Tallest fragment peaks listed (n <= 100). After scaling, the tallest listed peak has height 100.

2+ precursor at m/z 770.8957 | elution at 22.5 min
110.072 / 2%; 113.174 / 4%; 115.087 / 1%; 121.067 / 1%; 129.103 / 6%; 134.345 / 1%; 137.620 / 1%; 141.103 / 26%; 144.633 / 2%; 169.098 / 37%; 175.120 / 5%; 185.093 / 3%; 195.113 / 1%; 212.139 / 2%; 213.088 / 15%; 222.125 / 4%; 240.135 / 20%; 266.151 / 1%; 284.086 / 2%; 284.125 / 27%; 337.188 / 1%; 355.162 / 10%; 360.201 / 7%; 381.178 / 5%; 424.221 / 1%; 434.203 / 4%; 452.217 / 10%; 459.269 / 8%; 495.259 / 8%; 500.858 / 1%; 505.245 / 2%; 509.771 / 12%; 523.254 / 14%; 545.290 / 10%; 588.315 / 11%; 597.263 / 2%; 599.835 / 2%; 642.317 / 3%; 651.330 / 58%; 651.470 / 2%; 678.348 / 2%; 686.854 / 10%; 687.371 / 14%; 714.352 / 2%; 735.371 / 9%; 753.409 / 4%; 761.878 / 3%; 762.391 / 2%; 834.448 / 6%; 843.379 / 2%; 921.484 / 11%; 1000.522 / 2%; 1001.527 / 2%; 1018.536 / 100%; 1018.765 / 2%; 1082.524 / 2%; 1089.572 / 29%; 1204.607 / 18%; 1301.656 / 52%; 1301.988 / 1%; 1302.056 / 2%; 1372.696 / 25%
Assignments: 175.12 (y_1) | 360.20 (y_3) | 459.27 (y_4) | 588.32 (y_5) | 834.45 (y_7) | 921.48 (y_8) | 1018.54 (y_9) | 509.77 (y_9(2+)) | 1089.57 (y_10) | 545.29 (y_10(2+)) | 1204.61 (y_11) | 1301.66 (y_12) | 651.33 (y_12(2+)) | 1372.70 (y_13) | 686.85 (y_13(2+)) | 735.37 (y_14(2+)) | 169.10 (b_2) | 240.14 (b_3) | 337.19 (b_4) | 452.22 (b_5) | 523.25 (b_6) | 1082.52 (b_11) | 1000.52 (y_9-H2O) | 222.13 (b_3-H2O) | 434.20 (b_5-H2O) | 505.25 (b_6-H2O) | 141.10 (a_2) | 212.14 (a_3) | 424.22 (a_5) | 495.26 (a_6) | 185.09 (PS internal) | 213.09 (PD internal) | 266.15 (PAP internal) | 284.13 (APD internal) | 355.16 (APDA internal) | 381.18 (PAPD internal) | 1001.53 (y_9-H2O M+1)
Best match: APAPDAPSFVEVGQR (prob. 0.99)
Molecular formula: C68H105N19O22; Theoretical neutral mass: 1539.7682 Da; Mass error: +5.6 ppm; Matched intensity: 89%; Protein match: Acetyl-CoA carboxylase (DEACI_2500, A0A8S0WGS3); Organism: Acididesulfobacillus acetoxydans; Stretches of unproven order: F9-V10, G13-Q14

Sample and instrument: The material is from Acididesulfobacillus acetoxydans. Experimental condition: strain: DSM 29876; material: cells; medium: anoxic basal medium with glycerol and yeast extract; time: mid-exponential phase; treatment: nitrate as electron acceptor (20 mM nitrate). The peptides result from digestion with trypsin. Measured on Orbitrap Exploris 480 (HCD).